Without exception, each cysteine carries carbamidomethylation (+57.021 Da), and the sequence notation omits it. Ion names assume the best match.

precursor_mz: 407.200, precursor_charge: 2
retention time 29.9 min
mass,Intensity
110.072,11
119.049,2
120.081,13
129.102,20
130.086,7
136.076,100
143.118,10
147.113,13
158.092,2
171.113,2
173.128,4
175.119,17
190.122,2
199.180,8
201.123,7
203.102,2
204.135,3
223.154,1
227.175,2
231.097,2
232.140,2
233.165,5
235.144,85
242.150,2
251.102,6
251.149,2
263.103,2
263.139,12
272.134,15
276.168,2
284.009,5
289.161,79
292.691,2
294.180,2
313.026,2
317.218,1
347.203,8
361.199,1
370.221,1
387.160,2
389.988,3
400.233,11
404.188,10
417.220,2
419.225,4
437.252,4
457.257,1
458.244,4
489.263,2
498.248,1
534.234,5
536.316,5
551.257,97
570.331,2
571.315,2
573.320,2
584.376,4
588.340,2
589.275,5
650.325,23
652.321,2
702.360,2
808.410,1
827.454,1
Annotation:
y(1)	175.119
y(2)	289.161
y(3)	404.188
y(4)	551.257
y(5)	650.325
b(2)	263.139
y(1)-NH3	158.092
y(2)-NH3	272.134
y(3)-NH3	387.160
y(4)-NH3	534.234
a(2)	235.144
int FD	263.103
imm(F)	120.081
imm(Y)	136.076
First choice: YVFDNR
Conf.: very high, 99%
Calculated monoisotopic mass: 812.3817 Da | Matched intensity: 70% | Taxon: Homo sapiens | Residues the ladder does not order: none

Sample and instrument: The sample comes from Homo sapiens. The digesting enzyme was trypsin. The data were collected using HCD fragmentation.